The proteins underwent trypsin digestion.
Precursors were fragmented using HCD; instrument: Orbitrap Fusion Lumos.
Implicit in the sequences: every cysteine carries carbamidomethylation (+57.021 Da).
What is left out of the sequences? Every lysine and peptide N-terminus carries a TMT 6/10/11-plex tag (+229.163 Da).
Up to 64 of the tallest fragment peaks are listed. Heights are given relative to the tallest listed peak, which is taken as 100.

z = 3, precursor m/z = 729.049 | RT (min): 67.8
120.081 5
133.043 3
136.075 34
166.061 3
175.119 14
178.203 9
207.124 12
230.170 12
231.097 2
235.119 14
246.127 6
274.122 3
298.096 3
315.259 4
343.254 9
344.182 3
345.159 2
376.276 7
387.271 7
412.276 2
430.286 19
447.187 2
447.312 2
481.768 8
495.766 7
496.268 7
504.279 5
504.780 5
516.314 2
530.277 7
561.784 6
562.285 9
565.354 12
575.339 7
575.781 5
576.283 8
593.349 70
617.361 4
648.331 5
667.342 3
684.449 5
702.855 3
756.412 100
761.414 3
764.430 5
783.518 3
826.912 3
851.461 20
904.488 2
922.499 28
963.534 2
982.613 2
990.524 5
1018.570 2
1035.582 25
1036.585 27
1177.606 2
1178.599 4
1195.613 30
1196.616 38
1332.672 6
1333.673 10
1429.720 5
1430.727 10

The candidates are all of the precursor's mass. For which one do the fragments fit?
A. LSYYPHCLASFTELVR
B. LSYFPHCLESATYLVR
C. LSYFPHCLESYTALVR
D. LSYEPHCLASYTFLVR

A, peptide LSYYPHCLASFTELVR.

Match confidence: 0.99
Assigned peaks:
756.412  b4
593.349  b3
1196.616  y10 M+1
136.075  imm. Y
1195.613  y10
922.499  y8
1036.585  y9 M+1
1035.582  y9
851.461  y7
430.286  b2
235.119  internal PH
175.119  y1
565.354  a3
230.170  whole tag
207.124  internal PH-CO
343.254  b1
496.268  b6²⁺ M+1
575.339  b3-H2O
495.766  b6²⁺
387.271  y3
1332.672  y11
246.127  internal CL-CO
120.081  imm. F
990.524  b6
764.430  y6
575.781  b7²⁺
1429.720  y12
617.361  y5
315.259  a1
274.122  internal CL
298.096  internal HC
133.043  imm. C(cam)
344.182  internal TEL
904.488  y8-H2O
412.276  b2-H2O
345.159  internal CLA
1177.606  y10-H2O
231.097  internal TE
516.314  y4